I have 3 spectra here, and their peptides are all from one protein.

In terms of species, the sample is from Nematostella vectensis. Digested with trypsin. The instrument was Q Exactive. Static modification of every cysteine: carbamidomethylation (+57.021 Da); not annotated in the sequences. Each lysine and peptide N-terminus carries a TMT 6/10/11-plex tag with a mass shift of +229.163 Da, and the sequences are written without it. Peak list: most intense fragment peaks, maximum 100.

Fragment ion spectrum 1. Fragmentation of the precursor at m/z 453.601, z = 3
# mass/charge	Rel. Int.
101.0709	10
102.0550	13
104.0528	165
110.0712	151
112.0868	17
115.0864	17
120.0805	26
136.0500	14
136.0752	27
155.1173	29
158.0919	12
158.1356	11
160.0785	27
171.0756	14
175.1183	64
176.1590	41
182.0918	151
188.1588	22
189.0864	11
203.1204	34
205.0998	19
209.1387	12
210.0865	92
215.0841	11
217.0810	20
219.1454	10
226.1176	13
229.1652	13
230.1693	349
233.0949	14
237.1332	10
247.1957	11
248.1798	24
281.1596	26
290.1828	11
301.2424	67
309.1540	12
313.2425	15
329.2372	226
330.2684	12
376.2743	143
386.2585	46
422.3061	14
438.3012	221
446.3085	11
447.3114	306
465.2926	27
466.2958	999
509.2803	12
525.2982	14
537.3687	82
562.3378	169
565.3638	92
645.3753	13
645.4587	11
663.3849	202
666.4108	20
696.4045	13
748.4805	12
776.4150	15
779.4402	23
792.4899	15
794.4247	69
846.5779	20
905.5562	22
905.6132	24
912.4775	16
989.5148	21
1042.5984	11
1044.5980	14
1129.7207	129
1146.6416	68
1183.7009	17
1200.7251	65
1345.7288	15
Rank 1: VHVMTDAK
Estimated confidence: 99%
Peaks accounted for: 104.0528 is immonium M | 110.0712 is immonium H | 189.0864 is int(TD-28) | 205.0998 is int(MT-28) | 209.1387 is int(HV-28) | 215.0841 is int(MT-18) | 217.0810 is int(TD) | 230.1693 is tag ion | 233.0949 is int(MT) | 237.1332 is int(HV) | 301.2424 is a1 | 329.2372 is b1 | 376.2743 is y1 | 438.3012 is a2 | 447.3114 is y2 | 466.2958 is b2 | 537.3687 is a3 | 562.3378 is y3 | 565.3638 is b3 | 645.3753 is y4-18 | 663.3849 is y4 | 696.4045 is b4 | 776.4150 is y5-18 | 779.4402 is b5-18 | 794.4247 is y5 | 912.4775 is b6

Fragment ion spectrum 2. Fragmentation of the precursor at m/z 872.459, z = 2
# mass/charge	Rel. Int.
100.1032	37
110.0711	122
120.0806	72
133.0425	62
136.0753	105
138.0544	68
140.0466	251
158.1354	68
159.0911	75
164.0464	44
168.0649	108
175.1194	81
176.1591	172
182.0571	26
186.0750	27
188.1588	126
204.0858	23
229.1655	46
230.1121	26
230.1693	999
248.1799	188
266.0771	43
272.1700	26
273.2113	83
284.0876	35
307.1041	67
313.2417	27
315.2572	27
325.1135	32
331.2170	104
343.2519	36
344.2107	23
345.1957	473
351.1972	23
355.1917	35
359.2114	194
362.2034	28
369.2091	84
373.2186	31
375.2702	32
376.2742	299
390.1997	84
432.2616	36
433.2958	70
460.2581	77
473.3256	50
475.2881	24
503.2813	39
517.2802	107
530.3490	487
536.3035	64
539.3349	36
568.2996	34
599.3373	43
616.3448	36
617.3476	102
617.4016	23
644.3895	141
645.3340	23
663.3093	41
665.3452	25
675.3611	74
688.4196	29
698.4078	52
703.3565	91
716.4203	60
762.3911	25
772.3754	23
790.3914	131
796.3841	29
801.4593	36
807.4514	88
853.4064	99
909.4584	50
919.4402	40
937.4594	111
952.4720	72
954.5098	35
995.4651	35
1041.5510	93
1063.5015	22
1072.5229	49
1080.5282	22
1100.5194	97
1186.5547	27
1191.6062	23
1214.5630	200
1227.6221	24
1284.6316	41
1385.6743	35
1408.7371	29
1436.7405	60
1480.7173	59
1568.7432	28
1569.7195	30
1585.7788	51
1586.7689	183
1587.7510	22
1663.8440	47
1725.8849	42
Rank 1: ETGWSFYNPGK
Estimated confidence: 99%
Peaks accounted for: 120.0806 is immonium F | 136.0753 is immonium Y | 159.0911 is immonium W | 230.1693 is tag ion | 331.2170 is a1 | 359.2114 is b1 | 376.2742 is y1 | 432.2616 is a2 | 433.2958 is y2 | 460.2581 is b2 | 517.2802 is b3 | 530.3490 is y3 | 644.3895 is y4 | 675.3611 is a4 | 703.3565 is b4 | 762.3911 is a5 | 772.3754 is b5-18 | 790.3914 is b5 | 807.4514 is y5 | 909.4584 is a6 | 919.4402 is b6-18 | 937.4594 is b6 | 1041.5510 is y7 | 1072.5229 is a7 | 1100.5194 is b7 | 1214.5630 is b8 | 1227.6221 is y8

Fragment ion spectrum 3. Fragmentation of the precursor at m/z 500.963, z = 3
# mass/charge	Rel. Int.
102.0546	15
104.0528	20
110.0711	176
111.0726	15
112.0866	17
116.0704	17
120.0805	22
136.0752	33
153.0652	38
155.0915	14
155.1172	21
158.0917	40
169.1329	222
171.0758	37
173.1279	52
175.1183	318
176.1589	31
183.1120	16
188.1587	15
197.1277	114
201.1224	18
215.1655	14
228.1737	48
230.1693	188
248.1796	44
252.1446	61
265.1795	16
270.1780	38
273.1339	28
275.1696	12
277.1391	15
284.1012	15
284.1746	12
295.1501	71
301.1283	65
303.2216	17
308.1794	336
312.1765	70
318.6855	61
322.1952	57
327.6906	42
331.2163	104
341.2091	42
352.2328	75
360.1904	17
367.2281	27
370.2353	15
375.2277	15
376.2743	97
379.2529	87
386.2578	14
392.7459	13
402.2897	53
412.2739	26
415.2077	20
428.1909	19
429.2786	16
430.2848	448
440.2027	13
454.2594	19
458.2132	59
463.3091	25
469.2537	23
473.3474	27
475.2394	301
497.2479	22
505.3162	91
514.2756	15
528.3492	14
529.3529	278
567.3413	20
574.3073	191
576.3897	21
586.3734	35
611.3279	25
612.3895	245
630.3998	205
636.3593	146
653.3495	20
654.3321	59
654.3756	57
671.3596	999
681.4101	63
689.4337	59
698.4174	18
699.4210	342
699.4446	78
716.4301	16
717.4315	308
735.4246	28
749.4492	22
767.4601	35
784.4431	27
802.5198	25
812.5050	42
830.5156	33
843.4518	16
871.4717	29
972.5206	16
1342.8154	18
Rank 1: TVVTSLPVYHR
Estimated confidence: 99%
Peaks accounted for: 110.0711 is immonium H | 112.0866 is immonium R-17 | 136.0752 is immonium Y | 158.0917 is y1-17 | 169.1329 is int(PV-28) | 173.1279 is int(VT-28) | 175.1183 is y1 | 183.1120 is int(VT-18) | 197.1277 is int(PV) | 201.1224 is int(VT) | 230.1693 is tag ion | 273.1339 is int(YH-28) | 295.1501 is y2-17 | 301.1283 is int(YH) | 303.2216 is a1 | 312.1765 is y2 | 331.2163 is b1 | 360.1904 is int(PVY) | 402.2897 is a2 | 412.2739 is b2-18 | 430.2848 is b2 | 458.2132 is y3-17 | 475.2394 is y3 | 497.2479 is int(PVYH) | 529.3529 is b3 | 574.3073 is y4 | 612.3895 is b4-18 | 630.3998 is b4 | 654.3321 is y5-17 | 671.3596 is y5 | 689.4337 is a5 | 699.4210 is b5-18 | 717.4315 is b5 | 784.4431 is y6 | 802.5198 is a6 | 812.5050 is b6-18 | 830.5156 is b6 | 871.4717 is y7 | 972.5206 is y8

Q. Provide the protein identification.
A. Fukutin-related protein (NEMVEDRAFT_v1g247892, A7SX58).

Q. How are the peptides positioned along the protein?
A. TVVTSLPVYHR (110-120), VHVMTDAK (230-237), ETGWSFYNPGK (677-687).

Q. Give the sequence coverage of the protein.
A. 30 of 717 residues (4%).